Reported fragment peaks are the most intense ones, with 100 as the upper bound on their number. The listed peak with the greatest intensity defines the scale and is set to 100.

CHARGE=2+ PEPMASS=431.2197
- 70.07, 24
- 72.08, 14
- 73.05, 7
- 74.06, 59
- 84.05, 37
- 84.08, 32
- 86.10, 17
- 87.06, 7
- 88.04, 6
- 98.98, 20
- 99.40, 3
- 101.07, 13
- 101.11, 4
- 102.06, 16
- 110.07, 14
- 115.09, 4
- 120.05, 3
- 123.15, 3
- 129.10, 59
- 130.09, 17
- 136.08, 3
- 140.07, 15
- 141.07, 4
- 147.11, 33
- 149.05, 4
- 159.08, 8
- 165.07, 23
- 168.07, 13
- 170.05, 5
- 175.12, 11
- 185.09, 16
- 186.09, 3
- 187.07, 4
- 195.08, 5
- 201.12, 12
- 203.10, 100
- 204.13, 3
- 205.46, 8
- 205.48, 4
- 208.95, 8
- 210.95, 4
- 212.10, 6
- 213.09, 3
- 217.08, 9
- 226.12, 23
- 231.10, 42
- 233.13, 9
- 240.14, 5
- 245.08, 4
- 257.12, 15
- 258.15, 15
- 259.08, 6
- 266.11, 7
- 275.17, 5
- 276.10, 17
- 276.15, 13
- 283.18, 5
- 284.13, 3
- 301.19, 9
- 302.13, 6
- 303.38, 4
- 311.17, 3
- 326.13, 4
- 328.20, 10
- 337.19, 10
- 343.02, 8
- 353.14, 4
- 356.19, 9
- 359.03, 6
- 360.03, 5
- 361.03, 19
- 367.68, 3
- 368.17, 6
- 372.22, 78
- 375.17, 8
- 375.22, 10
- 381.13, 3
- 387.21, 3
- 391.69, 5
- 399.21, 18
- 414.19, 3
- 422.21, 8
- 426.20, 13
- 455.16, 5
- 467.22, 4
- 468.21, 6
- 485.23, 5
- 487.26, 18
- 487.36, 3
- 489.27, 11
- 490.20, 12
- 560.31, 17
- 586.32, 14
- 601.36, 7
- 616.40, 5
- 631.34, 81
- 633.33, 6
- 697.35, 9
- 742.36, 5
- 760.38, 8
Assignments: 147.11 [y1] | 276.15 [y2] | 375.22 [y3] | 489.27 [y4] | 560.31 [y5] | 631.34 [y6] | 760.38 [y7] | 231.10 [b2] | 302.13 [b3] | 129.10 [y1-H2O] | 130.09 [y1-NH3] | 258.15 [y2-H2O] | 213.09 [b2-H2O] | 284.13 [b3-H2O] | 74.06 [a1] | 203.10 [a2] | 422.21 [prec-H2O(2+)] | 257.12 [int. AAN] | 356.19 [int. AANV] | 72.08 [imm V] | 84.05 [imm E-H2O] | 84.08 [imm K-NH3] | 87.06 [imm N] | 101.11 [imm K] | 102.06 [imm E]
Peptide: TEAANVEK
Probability: 99%
Monoisotopic mass: 860.4240 Da; Explained intensity: 47%; Source protein: Regulator of nonsense transcripts 1 (UPF1, Q92900); Order not shown by the fragments: none

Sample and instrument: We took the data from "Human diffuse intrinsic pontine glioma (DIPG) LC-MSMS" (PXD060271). The origin of the sample is Homo sapiens. The study examines how H3.3K27M oncohistones drive CREB5/ID1 expression to sustain stem-like states in diffuse intrinsic pontine glioma (DIPG) cells, and how CREB5 works with the chromatin remodeler BRG1. This dataset is an anti-Flag immunoprecipitation mass spectrometry experiment in DIPG cells, comparing a Flag-tagged bait with an empty vector control. Proteins were cut into peptides with trypsin. Spectra were recorded on Q Exactive HF using HCD fragmentation.